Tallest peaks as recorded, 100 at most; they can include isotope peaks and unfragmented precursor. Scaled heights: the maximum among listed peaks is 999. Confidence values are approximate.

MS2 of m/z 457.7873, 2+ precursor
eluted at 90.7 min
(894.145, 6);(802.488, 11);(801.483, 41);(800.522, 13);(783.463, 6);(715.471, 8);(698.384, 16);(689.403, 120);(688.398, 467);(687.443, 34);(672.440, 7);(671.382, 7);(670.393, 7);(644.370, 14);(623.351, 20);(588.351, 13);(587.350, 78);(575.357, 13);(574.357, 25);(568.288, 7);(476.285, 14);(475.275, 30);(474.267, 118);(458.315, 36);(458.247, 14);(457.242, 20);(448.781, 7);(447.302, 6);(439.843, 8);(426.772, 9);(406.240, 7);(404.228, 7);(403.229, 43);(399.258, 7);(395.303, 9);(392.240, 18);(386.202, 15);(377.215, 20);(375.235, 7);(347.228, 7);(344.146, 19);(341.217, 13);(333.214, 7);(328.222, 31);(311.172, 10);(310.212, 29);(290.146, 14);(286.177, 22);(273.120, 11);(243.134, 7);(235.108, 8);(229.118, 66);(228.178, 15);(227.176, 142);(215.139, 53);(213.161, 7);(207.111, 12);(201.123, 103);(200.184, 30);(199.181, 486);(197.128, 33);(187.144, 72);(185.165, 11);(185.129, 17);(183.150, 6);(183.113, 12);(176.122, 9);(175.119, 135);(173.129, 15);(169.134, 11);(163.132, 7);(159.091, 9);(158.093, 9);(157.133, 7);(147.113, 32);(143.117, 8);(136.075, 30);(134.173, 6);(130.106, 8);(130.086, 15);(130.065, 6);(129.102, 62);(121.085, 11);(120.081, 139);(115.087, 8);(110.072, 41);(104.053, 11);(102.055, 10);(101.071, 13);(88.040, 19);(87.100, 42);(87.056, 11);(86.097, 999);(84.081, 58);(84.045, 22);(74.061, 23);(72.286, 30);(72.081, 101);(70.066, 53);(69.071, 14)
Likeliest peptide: LITLALDR [0.99]
Mods: none
Error: +0.4 ppm
Intensity explained: 74%
Observed mass: 913.560 Da
Explained peaks: 74.061 imm T, 86.097 imm L/I, 87.100 imm L/I iso1, 88.040 imm D, 157.133 internal-LA-CO, 158.093 y1-NH3, 175.119 y1, 176.122 y1 iso1, 185.129 internal-LA, 187.144 internal-IT-CO, 197.128 internal-IT-H2O, 199.181 a2, 200.184 a2 iso1, 201.123 internal-LD-CO, 215.139 internal-IT, 227.176 b2, 228.178 b2 iso1, 229.118 internal-LD, 273.120 y2-NH3, 286.177 internal-TLA, 290.146 y2, 310.212 b3-H2O, 328.222 b3, 386.202 y3-NH3, 392.240 y7-H2O²⁺, 399.258 internal-ITLA, 403.229 y3, 448.781 prec-H2O²⁺, 474.267 y4, 475.275 y4 iso1, 587.350 y5, 588.351 y5 iso1, 670.393 y6-H2O, 688.398 y6, 689.403 y6 iso1, 801.483 y7, 802.488 y7 iso1

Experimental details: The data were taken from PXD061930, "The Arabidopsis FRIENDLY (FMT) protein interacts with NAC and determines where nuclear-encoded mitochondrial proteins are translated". Sample source (organism): Arabidopsis thaliana. Sample details: material: seedlings; time: 8 days growth, 6 h biotin labelling; medium: liquid medium; extract: streptavidin-purified biotinylated proteins, on-bead trypsin digest. Protease for the digest: trypsin. Instrument for these spectra: Q Exactive Plus.